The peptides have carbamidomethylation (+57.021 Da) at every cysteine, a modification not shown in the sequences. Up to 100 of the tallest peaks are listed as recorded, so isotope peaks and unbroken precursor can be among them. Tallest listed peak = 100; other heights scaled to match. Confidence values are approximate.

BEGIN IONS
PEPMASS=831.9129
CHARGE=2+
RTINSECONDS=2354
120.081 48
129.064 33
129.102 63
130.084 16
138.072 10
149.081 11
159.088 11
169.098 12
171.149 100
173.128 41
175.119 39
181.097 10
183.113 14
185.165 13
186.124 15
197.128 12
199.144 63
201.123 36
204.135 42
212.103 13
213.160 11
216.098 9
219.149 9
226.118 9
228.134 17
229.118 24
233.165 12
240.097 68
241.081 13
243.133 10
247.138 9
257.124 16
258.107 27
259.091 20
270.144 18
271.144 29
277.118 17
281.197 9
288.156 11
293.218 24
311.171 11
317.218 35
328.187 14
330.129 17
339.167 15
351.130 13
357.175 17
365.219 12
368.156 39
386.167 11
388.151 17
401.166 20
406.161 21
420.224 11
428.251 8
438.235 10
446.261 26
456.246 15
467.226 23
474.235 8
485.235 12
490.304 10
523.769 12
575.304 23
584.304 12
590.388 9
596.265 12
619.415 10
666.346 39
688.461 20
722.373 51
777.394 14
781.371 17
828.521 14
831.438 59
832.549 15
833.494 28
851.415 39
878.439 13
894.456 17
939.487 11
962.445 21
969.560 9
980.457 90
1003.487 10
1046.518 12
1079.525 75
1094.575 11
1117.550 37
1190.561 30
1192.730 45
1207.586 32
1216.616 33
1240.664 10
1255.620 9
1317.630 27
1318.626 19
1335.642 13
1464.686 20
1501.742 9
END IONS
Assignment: VVEQQVEEFEELGK (very strong)
Calculated mass: 1661.8148 Da | Matched intensity: 48% | Bond coverage: 11 of 13 | Order not fixed by the main ion series: G13-K14
Peak assignments: 120.081 Imm-F | 129.102 y1-H2O+ | 130.084 y1-NH3+ | 171.149 a2+ | 186.124 y2-H2O+ | 199.144 b2+ | 204.135 y2+ | 317.218 y3+ | 328.187 b3+ | 339.167 int. VEQ-H2O | 357.175 int. VEQ | 368.156 int. EQQ-H2O | 386.167 int. EQQ | 388.151 int. EEF-H2O | 406.161 int. EEF | 428.251 y4-H2O+ | 438.235 b4-H2O+ | 446.261 y4+ | 456.246 b4+ | 485.235 int. VEQQ | 575.304 y5+ | 584.304 b5+ | 666.346 b6-NH3+ | 722.373 y6+ | 851.415 y7+ | 962.445 y8-H2O+ | 980.457 y8+ | 1079.525 y9+ | 1190.561 y10-NH3+ | 1207.586 y10+ | 1317.630 y11-H2O+ | 1318.626 y11-H2O+ isotope | 1335.642 y11+ | 1464.686 y12+

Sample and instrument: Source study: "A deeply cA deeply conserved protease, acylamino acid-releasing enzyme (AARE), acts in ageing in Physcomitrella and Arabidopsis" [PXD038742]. Experimental condition: organism: Physcomitrella patens. The proteins were cleaved with trypsin. For these measurements the instrument was Q Exactive.